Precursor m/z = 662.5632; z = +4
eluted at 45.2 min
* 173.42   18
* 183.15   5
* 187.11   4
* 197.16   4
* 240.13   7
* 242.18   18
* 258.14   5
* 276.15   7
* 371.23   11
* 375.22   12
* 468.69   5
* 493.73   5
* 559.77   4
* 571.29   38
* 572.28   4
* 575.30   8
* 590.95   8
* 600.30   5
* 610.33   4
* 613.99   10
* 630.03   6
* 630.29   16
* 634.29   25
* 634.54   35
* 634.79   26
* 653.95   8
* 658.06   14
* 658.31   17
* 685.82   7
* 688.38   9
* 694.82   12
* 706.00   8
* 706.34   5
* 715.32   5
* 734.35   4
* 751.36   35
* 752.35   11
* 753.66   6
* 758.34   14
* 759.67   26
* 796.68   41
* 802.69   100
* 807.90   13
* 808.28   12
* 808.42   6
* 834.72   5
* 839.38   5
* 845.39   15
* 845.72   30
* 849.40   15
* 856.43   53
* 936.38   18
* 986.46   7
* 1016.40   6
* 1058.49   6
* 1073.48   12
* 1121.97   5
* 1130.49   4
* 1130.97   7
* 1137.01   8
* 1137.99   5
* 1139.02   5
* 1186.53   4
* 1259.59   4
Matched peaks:
242.18	b2
258.14	y2-H2O
276.15	y2
371.23	b3
375.22	y3
468.69	b7^2+
493.73	y8^2+
571.29	y14^3+
575.30	y5
613.99	y15^3+
630.29	y10^2+
634.29	y20^4+
634.54	y20^4+ isotope
634.79	y20^4+ 2nd isotope
653.95	b15^3+
658.06	precursor-H2O^4+
658.31	precursor-NH3^4+
685.82	b11-H2O^2+
688.38	y6
694.82	b11^2+
706.00	y17^3+
715.32	b17^3+
751.36	y12^2+
758.34	b18^3+
759.67	y18^3+
802.69	y19^3+
807.90	y13^2+
808.28	b6
845.39	y20^3+
845.72	y20^3+ isotope
849.40	y7
856.43	y14^2+
936.38	b7
986.46	y8
1016.40	b8-NH3
1058.49	y17^2+
1073.48	y9
1130.49	y18-NH3^2+
1137.01	b18^2+
1186.53	b19^2+
1259.59	b10
Matches:
* LKEC(cm)C(cm)DKPLLEK(cm)SHC(cm)IAEVEK | likely, 75%
Observed mass: 2646.224 Da

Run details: Sample origin: Homo sapiens. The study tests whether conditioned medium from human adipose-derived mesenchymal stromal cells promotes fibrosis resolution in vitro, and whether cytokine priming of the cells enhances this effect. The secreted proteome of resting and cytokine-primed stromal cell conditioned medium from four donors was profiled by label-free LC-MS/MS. Protease used: trypsin. The peptides were measured on Orbitrap Fusion.